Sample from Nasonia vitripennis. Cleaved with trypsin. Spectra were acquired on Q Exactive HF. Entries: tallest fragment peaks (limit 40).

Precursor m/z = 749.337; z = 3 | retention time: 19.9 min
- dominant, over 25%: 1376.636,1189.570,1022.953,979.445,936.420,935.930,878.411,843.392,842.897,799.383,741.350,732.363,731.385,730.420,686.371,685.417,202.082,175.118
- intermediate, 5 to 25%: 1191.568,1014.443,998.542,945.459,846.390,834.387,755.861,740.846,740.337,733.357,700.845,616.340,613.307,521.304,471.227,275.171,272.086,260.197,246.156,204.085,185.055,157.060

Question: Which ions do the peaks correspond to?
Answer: 275.17 y2 | 616.34 y6 | 846.39 y8 | 945.46 y9 | 755.86 y14^2+ | 799.38 y15^2+ | 842.90 y16^2+ | 878.41 y17^2+ | 935.93 y18^2+ | 979.45 y19^2+ | 1022.95 y20^2+ | 202.08 b2 | 834.39 y16-17^2+ | 1014.44 y20-17^2+ | 185.06 b2-17 | 272.09 b3-17 | 843.39 y16^2+ iso1

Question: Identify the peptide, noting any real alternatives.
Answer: SNSSDASSATQHQVDDAAAQQK [high]

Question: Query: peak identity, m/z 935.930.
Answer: The peak at m/z 935.930 belongs to y18^2+, i.e. the last 18 residues (DASSATQHQVDDAAAQQK), charge 2+.

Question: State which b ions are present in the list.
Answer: b2.

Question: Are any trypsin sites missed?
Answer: Zero missed sites.